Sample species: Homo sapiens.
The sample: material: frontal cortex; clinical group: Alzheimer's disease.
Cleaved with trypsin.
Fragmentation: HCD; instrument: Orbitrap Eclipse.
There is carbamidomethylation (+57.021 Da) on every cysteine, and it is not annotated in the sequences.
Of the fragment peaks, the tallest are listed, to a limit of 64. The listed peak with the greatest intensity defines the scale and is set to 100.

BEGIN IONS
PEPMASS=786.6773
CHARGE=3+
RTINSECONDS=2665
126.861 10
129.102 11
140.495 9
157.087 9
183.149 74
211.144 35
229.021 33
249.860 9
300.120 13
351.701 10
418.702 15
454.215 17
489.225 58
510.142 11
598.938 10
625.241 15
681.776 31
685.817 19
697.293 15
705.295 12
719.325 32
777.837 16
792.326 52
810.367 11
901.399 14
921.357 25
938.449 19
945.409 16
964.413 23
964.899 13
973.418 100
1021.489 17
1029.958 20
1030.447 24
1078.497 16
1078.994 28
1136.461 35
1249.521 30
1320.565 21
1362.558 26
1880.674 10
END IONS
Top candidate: SDPLGSTQDHALSQESSEPGCR
Conf.: 0.90
Modified residues: only the fixed ones | Mass error: -3.8 ppm | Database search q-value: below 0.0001 | Protein: Zinc finger MYM-type protein 4 (ZMYM4, Q5VZL5) | Species: Homo sapiens
Explained peaks: [(973.418, "y18++"), (183.149, "PL-CO internal"), (489.225, "y4+"), (792.326, "y7+"), (211.144, "PL internal"), (1136.461, "y10+"), (719.325, "b14++"), (1078.994, "y20++ isotope"), (921.357, "y8+"), (964.413, "y18-H2O++"), (1320.565, "y12+"), (1029.958, "y19++"), (1078.497, "y20++"), (777.837, "y14-H2O++"), (901.399, "b9+"), (964.899, "y18-NH3++"), (300.120, "b3+"), (705.295, "y6+")]